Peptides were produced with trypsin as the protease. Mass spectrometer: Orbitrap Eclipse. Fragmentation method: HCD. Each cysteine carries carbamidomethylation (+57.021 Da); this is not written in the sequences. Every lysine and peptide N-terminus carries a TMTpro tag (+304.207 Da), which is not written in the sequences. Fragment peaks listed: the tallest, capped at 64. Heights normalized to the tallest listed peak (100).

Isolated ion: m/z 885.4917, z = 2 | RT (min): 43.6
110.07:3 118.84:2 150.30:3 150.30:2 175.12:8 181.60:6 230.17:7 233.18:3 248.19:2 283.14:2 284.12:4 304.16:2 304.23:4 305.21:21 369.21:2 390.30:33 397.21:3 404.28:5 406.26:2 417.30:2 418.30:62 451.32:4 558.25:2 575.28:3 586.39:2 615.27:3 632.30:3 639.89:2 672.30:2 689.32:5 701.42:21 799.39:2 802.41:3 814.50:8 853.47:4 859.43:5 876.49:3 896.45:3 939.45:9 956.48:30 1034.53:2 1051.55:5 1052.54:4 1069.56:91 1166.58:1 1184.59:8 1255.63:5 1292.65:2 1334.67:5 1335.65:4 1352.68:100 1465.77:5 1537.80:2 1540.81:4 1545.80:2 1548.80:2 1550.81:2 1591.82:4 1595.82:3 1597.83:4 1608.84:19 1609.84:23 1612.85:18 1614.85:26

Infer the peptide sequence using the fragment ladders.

The neutral mass calculated from the precursor m/z 885.4917 and charge 2+ is 1768.969 Da.

y series read C-terminus first; origin at water plus a proton (19.018):
y1 175.12: +156.10 = R
y2 304.16: +129.04 = E
y 575.28: +271.12 = possibly D + R
y 632.30: +57.02 = G
y 689.32: +57.02 = G
y 802.41: +113.09 = L/I
y 859.43: +57.02 = G
y 956.48: +97.05 = P
y 1069.56: +113.08 = L/I
y 1184.59: +115.03 = D
y 1255.63: +71.04 = A
y 1352.68: +97.05 = P
MH+ exceeds the last y ion by 417.30, corresponding to L/I with the terminal +304.21

In the b series, reading runs from the N-terminus and begins at a proton (1.007):
b1 418.30: +417.29 = L/I with the terminal +304.21
b3 586.39: +168.09 = possibly A + P
b4 701.42: +115.03 = D
b5 814.50: +113.08 = L/I

Sequence with mass gaps: LPADLPGLGG<271.12>ER. Any L could be I.

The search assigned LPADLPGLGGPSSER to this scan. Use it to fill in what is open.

271.12 Da is PSS, whose residues add up to 271.117.
The peptide's calculated mass is 1768.964 Da.

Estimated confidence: 0.99
Fragment matches:
y1: 175.12
int(PAD): 284.12
y2: 304.16
whole tag: 305.21
a1: 390.30
int(PADL): 397.21
b1: 418.30
y5-NH3: 558.25
y5: 575.28
b3: 586.39
y6-NH3: 615.27
y6: 632.30
y7-NH3: 672.30
y7: 689.32
b4: 701.42
y8: 802.41
b5: 814.50
y9: 859.43
precursor-H2O^2: 876.49
y10-NH3: 939.45
y10: 956.48
y11-H2O: 1051.55
y11-NH3: 1052.54
y11: 1069.56
y12-H2O: 1166.58
y12: 1184.59
y13: 1255.63
y14-H2O: 1334.67
y14-NH3: 1335.65
y14: 1352.68